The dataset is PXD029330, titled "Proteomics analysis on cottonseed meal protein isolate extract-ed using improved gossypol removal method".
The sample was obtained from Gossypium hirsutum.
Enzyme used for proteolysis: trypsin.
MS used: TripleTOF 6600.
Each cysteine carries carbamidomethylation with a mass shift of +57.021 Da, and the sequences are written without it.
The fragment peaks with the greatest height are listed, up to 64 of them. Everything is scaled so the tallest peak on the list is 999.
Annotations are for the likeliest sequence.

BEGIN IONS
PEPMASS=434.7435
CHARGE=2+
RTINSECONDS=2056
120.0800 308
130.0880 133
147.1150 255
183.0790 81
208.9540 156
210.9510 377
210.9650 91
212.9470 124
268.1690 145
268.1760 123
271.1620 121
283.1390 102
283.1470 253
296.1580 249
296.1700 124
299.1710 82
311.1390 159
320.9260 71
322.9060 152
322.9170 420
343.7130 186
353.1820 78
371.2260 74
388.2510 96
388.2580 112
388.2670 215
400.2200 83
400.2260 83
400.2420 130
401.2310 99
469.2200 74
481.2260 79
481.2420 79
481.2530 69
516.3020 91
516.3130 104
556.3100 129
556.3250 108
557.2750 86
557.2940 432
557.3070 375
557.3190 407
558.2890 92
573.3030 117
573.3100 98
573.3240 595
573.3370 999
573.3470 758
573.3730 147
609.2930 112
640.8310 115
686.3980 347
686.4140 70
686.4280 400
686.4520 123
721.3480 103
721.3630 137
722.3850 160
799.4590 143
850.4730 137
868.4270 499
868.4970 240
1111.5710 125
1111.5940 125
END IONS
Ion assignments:
130.0880	y1-NH3
147.1150	y1
183.0790	b2
268.1690	a3
296.1580	b3
299.1710	internal-LGQ
343.7130	y6 2+
353.1820	b4
371.2260	y3-NH3
388.2580	y3
481.2420	b5
516.3130	y4
556.3100	y5-NH3
573.3370	y5
609.2930	b6
686.4140	y6
722.3850	b7
Candidates, best first: {"(-17.03)-QALGQQLK": "good"}
Mods: cyclisation to pyroglutamate on the N-terminus; Monoisotopic mass: 867.4814 Da; Intensity explained: 25%; Backbone bonds with an ion: 6 of 7; From protein: 2S albumin seed storage protein (LOC107959765, A0A1U8PKJ6); Precursor neutral mass: 867.472 Da